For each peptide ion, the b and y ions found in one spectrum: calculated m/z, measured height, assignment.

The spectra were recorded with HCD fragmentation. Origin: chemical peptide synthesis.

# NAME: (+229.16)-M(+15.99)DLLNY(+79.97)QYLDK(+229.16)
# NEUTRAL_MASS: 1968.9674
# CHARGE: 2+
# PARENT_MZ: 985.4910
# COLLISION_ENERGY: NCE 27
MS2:
376.276 ... 999 y1
377.206 ... 60 b1
491.303 ... 160 y2
492.233 ... 320 b2
604.387 ... 100 y3
605.317 ... 170 b3
718.401 ... 130 b4
767.450 ... 60 y4
832.444 ... 60 b5
895.509 ... 70 y5
1075.473 ... 40 b6
1138.538 ... 50 y6
1203.532 ... 40 b7
1252.581 ... 110 y7
1365.665 ... 120 y8
1478.749 ... 170 y9
1593.776 ... 60 y10
1594.706 ... 320 b10
$$$$

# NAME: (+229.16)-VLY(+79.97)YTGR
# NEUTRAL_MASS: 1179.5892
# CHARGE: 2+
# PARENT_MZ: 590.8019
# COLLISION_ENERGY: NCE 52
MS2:
175.119 ... 679 y1
232.140 ... 350 y2
329.239 ... 999 b1
333.188 ... 130 y3
442.323 ... 739 b2
496.251 ... 70 y4
685.352 ... 130 b3
739.281 ... 20 y5
852.365 ... 10 y6
$$$$

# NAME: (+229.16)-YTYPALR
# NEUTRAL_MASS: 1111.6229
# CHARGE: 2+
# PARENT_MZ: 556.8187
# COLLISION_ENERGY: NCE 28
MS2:
175.119 ... 999 y1
288.203 ... 30 y2
393.234 ... 270 b1
456.293 ... 110 y4
494.281 ... 190 b2
619.356 ... 120 y5
657.345 ... 509 b3
720.404 ... 300 y6
825.434 ... 639 b5
938.518 ... 420 b6
$$$$

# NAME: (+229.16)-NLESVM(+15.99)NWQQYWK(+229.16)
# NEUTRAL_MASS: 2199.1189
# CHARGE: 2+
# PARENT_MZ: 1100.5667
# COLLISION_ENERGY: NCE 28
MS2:
344.213 ... 333 b1
376.276 ... 999 y1
457.297 ... 380 b2
562.355 ... 523 y2
586.340 ... 666 b3
673.372 ... 333 b4
725.418 ... 619 y3
772.440 ... 476 b5
853.477 ... 333 y4
919.476 ... 190 b6
981.536 ... 380 y5
1033.519 ... 333 b7
1167.615 ... 143 y6
1281.658 ... 190 y7
1614.794 ... 143 y10
$$$$

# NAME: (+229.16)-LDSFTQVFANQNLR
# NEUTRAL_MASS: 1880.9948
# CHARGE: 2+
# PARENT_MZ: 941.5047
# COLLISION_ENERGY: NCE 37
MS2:
175.119 ... 467 y1
288.203 ... 97 y2
343.254 ... 532 b1
402.246 ... 64 y3
458.281 ... 999 b2
530.305 ... 81 y4
545.313 ... 354 b3
644.347 ... 129 y5
692.382 ... 322 b4
715.385 ... 145 y6
793.429 ... 177 b5
862.453 ... 274 y7
921.488 ... 644 b6
961.521 ... 210 y8
1020.556 ... 370 b7
1089.580 ... 145 y9
1167.625 ... 274 b8
1190.628 ... 210 y10
1238.662 ... 97 b9
1337.696 ... 129 y11
1352.705 ... 64 b10
1424.728 ... 532 y12
1539.755 ... 290 y13
1707.890 ... 81 b13
$$$$

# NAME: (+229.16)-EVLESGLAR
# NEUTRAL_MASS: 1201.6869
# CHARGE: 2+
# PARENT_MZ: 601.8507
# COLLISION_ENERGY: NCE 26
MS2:
175.119 ... 809 y1
246.156 ... 50 y2
359.213 ... 500 b1
416.262 ... 60 y4
458.281 ... 330 b2
503.294 ... 999 y5
571.365 ... 270 b3
632.336 ... 150 y6
700.408 ... 879 b4
745.420 ... 270 y7
787.440 ... 120 b5
844.489 ... 879 y8
957.545 ... 480 b7
1028.583 ... 460 b8
$$$$

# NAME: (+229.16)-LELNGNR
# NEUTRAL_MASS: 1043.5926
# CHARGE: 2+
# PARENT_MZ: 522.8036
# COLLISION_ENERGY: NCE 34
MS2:
175.119 ... 779 y1
289.162 ... 40 y2
343.254 ... 390 b1
346.183 ... 90 y3
460.226 ... 130 y4
472.297 ... 999 b2
573.310 ... 539 y5
585.381 ... 519 b3
699.424 ... 430 b4
702.353 ... 509 y6
756.445 ... 370 b5
870.488 ... 519 b6
$$$$

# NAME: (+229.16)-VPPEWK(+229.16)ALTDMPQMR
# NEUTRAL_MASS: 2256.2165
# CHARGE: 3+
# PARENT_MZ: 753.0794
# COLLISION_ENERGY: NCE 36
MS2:
175.119 ... 180 y1
306.159 ... 30 y2
329.239 ... 999 b1
426.291 ... 40 b2
531.271 ... 150 y4
598.366 ... 70 b6^2
633.884 ... 70 b7^2
652.387 ... 60 b4
662.311 ... 909 y5
690.426 ... 40 b8^2
710.386 ... 60 y10^2
740.950 ... 10 b9^2
777.338 ... 50 y6
798.464 ... 290 b10^2
803.426 ... 150 y11^2
863.984 ... 60 b11^2
867.947 ... 50 y12^2
878.386 ... 90 y7
916.473 ... 210 y13^2
965.000 ... 829 y14^2
976.539 ... 20 b13^2
991.470 ... 70 y8
1042.060 ... 10 b14^2
1062.507 ... 120 y9
$$$$

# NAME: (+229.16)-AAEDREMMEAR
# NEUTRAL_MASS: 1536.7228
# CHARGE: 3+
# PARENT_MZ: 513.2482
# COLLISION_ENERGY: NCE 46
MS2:
175.119 ... 999 y1
246.156 ... 629 y2
301.207 ... 260 b1
372.244 ... 290 b2
375.199 ... 100 y3
386.711 ... 90 b5^2
451.232 ... 160 b6^2
461.715 ... 100 y7^2
501.287 ... 190 b3
506.239 ... 170 y4
516.753 ... 80 b7^2
519.229 ... 40 y8^2
582.273 ... 50 b8^2
616.314 ... 230 b4
637.280 ... 160 y5
646.794 ... 30 b9^2
766.322 ... 130 y6
$$$$

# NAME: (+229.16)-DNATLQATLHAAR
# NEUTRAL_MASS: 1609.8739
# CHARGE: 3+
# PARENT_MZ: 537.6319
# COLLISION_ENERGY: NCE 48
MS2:
175.119 ... 440 y1
227.630 ... 190 y4^2
246.156 ... 100 y2
317.193 ... 320 y3
345.197 ... 420 b1
454.252 ... 320 y4
459.240 ... 999 b2
530.277 ... 799 b3
567.336 ... 140 y5
631.325 ... 739 b4
668.384 ... 160 y6
739.421 ... 150 y7
744.409 ... 170 b5
867.480 ... 80 y8
872.468 ... 50 b6
980.564 ... 30 y9
$$$$

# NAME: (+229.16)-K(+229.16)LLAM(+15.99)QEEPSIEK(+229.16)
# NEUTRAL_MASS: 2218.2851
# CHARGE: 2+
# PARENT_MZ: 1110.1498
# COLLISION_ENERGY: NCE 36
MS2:
376.276 ... 559 y1
505.318 ... 320 y2
587.428 ... 569 b1
618.402 ... 120 y3
644.889 ... 30 b7^2
700.512 ... 340 b2
705.434 ... 50 y4
709.410 ... 40 b8^2
802.487 ... 999 y5
813.596 ... 400 b3
884.633 ... 380 b4
931.530 ... 200 y6
1031.669 ... 50 b5
1060.572 ... 120 y7
1159.727 ... 20 b6
1188.631 ... 100 y8
1288.770 ... 70 b7
1335.666 ... 30 y9
1406.703 ... 30 y10
1417.812 ... 120 b8
1714.981 ... 20 b11
1844.024 ... 20 b12
$$$$

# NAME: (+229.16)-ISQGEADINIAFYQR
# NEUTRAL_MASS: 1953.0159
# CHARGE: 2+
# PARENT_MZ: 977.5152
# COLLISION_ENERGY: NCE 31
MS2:
175.119 ... 340 y1
303.178 ... 40 y2
343.254 ... 889 b1
430.286 ... 260 b2
466.241 ... 130 y3
558.345 ... 240 b3
613.309 ... 100 y4
615.366 ... 90 b4
684.346 ... 190 y5
744.409 ... 350 b5
797.430 ... 70 y6
815.446 ... 130 b6
911.473 ... 150 y7
930.473 ... 939 b7
1024.557 ... 999 y8
1043.557 ... 200 b8
1139.584 ... 170 y9
1157.600 ... 240 b9
1210.621 ... 240 y10
1270.684 ... 230 b10
1339.664 ... 40 y11
1341.721 ... 210 b11
1396.686 ... 300 y12
1488.790 ... 140 b12
1524.744 ... 120 y13
1611.776 ... 889 y14
1651.853 ... 30 b13
1779.911 ... 100 b14
$$$$

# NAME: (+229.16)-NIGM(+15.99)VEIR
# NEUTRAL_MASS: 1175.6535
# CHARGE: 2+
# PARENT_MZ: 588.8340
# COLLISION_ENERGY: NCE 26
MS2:
175.119 ... 230 y1
288.203 ... 999 y2
344.213 ... 77 b1
457.297 ... 154 b2
514.319 ... 77 b3
661.354 ... 77 b4
720.371 ... 77 y6
760.422 ... 77 b5
833.455 ... 77 y7
889.465 ... 999 b6
1002.549 ... 230 b7
$$$$

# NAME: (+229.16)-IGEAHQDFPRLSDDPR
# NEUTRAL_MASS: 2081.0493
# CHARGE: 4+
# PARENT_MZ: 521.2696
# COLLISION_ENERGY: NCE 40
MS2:
175.119 ... 340 y1
272.172 ... 999 y2
343.254 ... 50 b1
369.211 ... 40 b5^2
400.276 ... 60 b2
433.240 ... 30 b6^2
490.754 ... 90 b7^2
529.318 ... 410 b3
564.288 ... 10 b8^2
589.258 ... 20 y5
600.355 ... 360 b4
604.302 ... 10 b14^3
737.414 ... 50 b5
$$$$